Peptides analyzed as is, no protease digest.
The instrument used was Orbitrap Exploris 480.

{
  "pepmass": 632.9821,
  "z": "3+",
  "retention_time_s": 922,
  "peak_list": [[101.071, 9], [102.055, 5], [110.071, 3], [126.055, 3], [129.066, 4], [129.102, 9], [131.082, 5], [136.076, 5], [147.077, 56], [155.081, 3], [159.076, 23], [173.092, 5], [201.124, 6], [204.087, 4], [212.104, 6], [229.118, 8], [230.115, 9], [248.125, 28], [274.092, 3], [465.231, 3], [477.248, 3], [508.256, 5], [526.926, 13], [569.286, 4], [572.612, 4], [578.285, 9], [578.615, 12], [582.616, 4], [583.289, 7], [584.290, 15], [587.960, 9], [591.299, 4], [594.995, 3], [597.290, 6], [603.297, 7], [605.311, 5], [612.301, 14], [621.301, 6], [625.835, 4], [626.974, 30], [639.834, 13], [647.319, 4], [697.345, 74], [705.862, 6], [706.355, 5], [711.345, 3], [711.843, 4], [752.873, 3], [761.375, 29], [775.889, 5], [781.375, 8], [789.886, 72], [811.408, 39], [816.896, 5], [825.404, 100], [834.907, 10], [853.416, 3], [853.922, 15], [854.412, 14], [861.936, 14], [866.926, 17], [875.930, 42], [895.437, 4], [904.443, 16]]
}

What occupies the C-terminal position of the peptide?
Alanine [A].

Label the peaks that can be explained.
mz,ion
101.071,immonium Q
102.055,immonium E
129.066,y2-18
131.082,int. TG-28
147.077,y2
155.081,int. AT-18
159.076,int. TG
173.092,int. AT
201.124,a2
229.118,b2
230.115,y3-18
248.125,y3
626.974,parent-18(3+)
639.834,b11(2+)
697.345,b12(2+)
761.375,b13(2+)
781.375,b14-17(2+)
789.886,b14(2+)
816.896,b15-17(2+)
825.404,b15(2+)
834.907,y16(2+)
866.926,b16-18(2+)
875.930,b16(2+)
895.437,b17-18(2+)
904.443,b17(2+)

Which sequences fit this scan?
  VEPDRRNQSPVDQGATGA, probability 0.99